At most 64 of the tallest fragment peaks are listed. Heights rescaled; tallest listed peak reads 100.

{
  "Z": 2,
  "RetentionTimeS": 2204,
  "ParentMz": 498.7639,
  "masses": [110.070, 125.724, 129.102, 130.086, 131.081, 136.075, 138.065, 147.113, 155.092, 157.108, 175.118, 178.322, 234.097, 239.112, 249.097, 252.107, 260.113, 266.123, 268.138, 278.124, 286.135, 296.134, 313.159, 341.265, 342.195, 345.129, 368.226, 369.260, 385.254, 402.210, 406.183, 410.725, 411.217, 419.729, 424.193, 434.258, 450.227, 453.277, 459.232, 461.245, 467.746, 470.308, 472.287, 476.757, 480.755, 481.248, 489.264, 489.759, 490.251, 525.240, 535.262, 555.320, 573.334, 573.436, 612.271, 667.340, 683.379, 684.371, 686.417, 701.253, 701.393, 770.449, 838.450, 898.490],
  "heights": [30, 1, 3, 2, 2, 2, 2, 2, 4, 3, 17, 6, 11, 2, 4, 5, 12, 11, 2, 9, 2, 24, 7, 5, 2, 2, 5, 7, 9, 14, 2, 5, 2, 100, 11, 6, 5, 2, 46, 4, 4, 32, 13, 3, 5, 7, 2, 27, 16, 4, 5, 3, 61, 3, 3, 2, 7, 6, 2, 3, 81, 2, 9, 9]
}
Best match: GTHQTSPIR
Conf.: 99%
Monoisotopic mass: 995.5148 Da | Mass error: -1.6 ppm
Annotated peaks: {"y1": 175.12, "y3": 385.25, "y4": 472.29, "y5": 573.33, "y6": 701.39, "y7": 838.45, "y7^2": 419.73, "b3": 296.13, "b4": 424.19, "b5": 525.24, "b6": 612.27, "y1-H2O": 157.11, "y3-NH3": 368.23, "y5-H2O": 555.32, "y6-H2O": 683.38, "y6-NH3": 684.37, "y6-H2O^2": 342.20, "y7-H2O^2": 410.73, "y7-NH3^2": 411.22, "y8-H2O^2": 461.25, "b3-H2O": 278.12, "b4-H2O": 406.18, "a2": 131.08, "a3": 268.14, "precursor-H2O^2": 489.76, "precursor-NH3^2": 490.25, "TH internal": 239.11, "HQ internal": 266.12, "imm. H": 110.07}

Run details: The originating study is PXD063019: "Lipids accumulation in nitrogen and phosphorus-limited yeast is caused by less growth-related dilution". The study covers Yarrowia lipolytica and Rhodotorula toruloides. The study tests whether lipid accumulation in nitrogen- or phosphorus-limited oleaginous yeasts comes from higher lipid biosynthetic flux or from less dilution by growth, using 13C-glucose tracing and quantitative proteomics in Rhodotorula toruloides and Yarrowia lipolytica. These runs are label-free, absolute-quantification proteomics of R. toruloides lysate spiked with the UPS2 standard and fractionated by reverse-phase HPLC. Sample conditions: strain: IFO0880; material: cells; method: label-free data-dependent acquisition, Orbitrap Fusion Lumos. Proteins were digested with trypsin. MS2 fragmentation method: HCD.